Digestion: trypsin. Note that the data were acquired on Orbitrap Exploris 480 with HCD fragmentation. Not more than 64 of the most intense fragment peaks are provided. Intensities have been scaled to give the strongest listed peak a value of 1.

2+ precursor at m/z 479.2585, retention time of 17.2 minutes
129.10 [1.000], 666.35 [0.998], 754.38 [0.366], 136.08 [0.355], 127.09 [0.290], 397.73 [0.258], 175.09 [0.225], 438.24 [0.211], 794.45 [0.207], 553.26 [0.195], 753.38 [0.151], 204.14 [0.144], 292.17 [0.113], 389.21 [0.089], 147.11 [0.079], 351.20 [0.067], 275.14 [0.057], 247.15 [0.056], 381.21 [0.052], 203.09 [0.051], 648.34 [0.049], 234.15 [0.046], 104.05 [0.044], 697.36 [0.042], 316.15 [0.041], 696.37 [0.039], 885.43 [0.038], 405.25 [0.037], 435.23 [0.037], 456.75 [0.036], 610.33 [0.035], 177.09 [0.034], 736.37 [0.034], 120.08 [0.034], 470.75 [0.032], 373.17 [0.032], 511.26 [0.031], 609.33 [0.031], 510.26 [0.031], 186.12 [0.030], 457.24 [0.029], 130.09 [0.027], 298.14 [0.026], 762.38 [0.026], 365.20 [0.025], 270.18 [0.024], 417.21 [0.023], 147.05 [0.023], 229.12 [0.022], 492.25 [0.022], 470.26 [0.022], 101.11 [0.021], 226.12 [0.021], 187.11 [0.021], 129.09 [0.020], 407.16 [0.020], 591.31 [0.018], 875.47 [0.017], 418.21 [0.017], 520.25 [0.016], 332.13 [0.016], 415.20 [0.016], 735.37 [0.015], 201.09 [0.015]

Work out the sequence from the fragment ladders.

Charge 2+ and m/z 479.2585 put the neutral mass of the precursor at 956.502 Da.

With water plus a proton (19.018) as the starting point, the y ladder from the C-terminus reads:
y1 147.11: +128.09 = K
y2 204.14: +57.03 = G
y3 351.20: +147.06 = F
y4 438.24: +87.04 = S
y5 553.26: +115.02 = D
y6 666.35: +113.09 = L/I
y7 794.45: +128.10 = K
Intact peptide (MH+) less the final y ion: 163.06 = Y

b ladder, read from the N-terminal end, beginning with a proton (1.007):
b2 292.17: +291.16 = perhaps K + Y (order unknown)
b3 405.25: +113.08 = L/I
b? 754.38: +349.13 = perhaps W + Y (order unknown)
MH+ less water exceeds the last b ion by 185.12, corresponding to perhaps G + K (order unknown)

The matched peptide reads YKLDSFGK and has a calculated mass of 956.497 Da. The masses do not tell L from I, so that choice is not read from the ladders.

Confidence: high, 99%
Peak assignments: 129.10 y_1-H2O | 666.35 y_6 | 754.38 b_6 | 136.08 Imm-Y | 397.73 y_7++ | 438.24 y_4 | 794.45 y_7 | 553.26 y_5 | 204.14 y_2 | 292.17 b_2 | 389.21 y_7-NH3++ | 147.11 y_1 | 351.20 y_3 | 275.14 b_2-NH3 | 648.34 y_6-H2O | 316.15 int LDS | 405.25 b_3 | 736.37 b_6-H2O | 120.08 Imm-F | 470.75 p-NH3++ | 186.12 y_2-H2O | 130.09 y_1-NH3 | 298.14 int LDS-H2O | 229.12 int LD | 470.26 p-H2O++ | 101.11 Imm-K | 187.11 y_2-NH3 | 407.16 int DSFG